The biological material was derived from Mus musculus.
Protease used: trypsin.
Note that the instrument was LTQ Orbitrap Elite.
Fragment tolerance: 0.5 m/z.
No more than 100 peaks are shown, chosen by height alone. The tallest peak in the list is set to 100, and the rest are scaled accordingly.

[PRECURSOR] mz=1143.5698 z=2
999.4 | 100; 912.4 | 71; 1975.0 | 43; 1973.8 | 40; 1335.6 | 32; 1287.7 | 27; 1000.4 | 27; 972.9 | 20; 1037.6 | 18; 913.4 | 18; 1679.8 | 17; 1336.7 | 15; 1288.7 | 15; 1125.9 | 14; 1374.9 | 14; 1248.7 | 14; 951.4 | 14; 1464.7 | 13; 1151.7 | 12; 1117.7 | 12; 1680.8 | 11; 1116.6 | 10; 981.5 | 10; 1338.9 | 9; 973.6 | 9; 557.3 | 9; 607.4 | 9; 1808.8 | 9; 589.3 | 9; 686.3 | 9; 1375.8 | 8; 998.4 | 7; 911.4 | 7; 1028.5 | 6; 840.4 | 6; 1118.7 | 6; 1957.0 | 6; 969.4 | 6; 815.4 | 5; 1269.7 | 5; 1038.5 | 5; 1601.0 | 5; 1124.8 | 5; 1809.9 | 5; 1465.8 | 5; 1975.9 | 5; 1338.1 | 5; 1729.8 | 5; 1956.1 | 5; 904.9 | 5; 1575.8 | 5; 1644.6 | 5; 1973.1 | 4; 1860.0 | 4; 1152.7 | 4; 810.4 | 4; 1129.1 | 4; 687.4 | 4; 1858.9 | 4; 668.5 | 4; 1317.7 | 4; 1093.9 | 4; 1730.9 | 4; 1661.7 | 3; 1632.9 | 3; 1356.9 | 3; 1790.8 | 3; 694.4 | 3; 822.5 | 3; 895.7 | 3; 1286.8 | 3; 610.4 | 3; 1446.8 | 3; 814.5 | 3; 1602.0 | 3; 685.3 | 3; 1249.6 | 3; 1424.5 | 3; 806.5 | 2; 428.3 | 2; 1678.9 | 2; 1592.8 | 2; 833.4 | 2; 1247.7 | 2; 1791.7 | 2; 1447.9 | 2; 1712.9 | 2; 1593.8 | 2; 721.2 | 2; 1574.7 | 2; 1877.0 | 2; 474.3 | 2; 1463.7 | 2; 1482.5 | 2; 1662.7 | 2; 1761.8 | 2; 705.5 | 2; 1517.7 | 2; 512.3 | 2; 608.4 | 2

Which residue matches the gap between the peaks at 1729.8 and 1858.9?
The residue mass of glutamate (E) is 129.0, which matches the gap of 129.1.

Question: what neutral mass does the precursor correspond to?
2285.125 Da = 2 × (m/z − 1.00728).

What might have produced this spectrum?
LVEK[+8.0142]ESQESLK[+8.0142]SPEEEDQR[+10.0083]
ID confidence: 99%

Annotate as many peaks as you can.
y_3 = 428.3; y_4 = 557.3; y_5 = 686.3; y_6 = 815.4; y_7 = 912.4; y_8 = 999.4; y_10 = 1248.7; y_11 = 1335.6; y_12 = 1464.7; y_13 = 1592.8; y_14 = 1679.8; y_14^2+ = 840.4; y_15 = 1808.8; y_15^2+ = 904.9; y_16^2+ = 972.9; y_17^2+ = 1037.6; b_5 = 607.4; b_6 = 694.4; b_7 = 822.5; b_8 = 951.4; b_9 = 1038.5; b_10 = 1151.7; b_11 = 1287.7; b_12 = 1374.9; b_15 = 1729.8; b_16 = 1858.9; b_17 = 1973.8; y_8-18 = 981.5; y_11-18 = 1317.7; y_12-18 = 1446.8; y_13-18 = 1574.7; y_13-17 = 1575.8; y_15-18 = 1790.8; b_5-18 = 589.3; b_11-18 = 1269.7; b_15-17 = 1712.9; b_17-18 = 1956.1; b_5 13C = 608.4; y_5 13C = 687.4; y_7 13C = 913.4; y_8 13C = 1000.4; b_10 13C = 1152.7; y_10 13C = 1249.6; b_11 13C = 1288.7; y_11 13C = 1336.7; b_12 13C = 1375.8; y_12-18 13C = 1447.9; y_12 13C = 1465.8; y_13 13C = 1593.8; y_14 13C = 1680.8; b_15 13C = 1730.9; y_15-18 13C = 1791.7; y_15 13C = 1809.9; b_16 13C = 1860.0; b_17 13C = 1975.0

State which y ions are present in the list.
y3, y4, y5, y6, y7, y8, y10, y11, y12, y13, y14, y15, y16 and y17.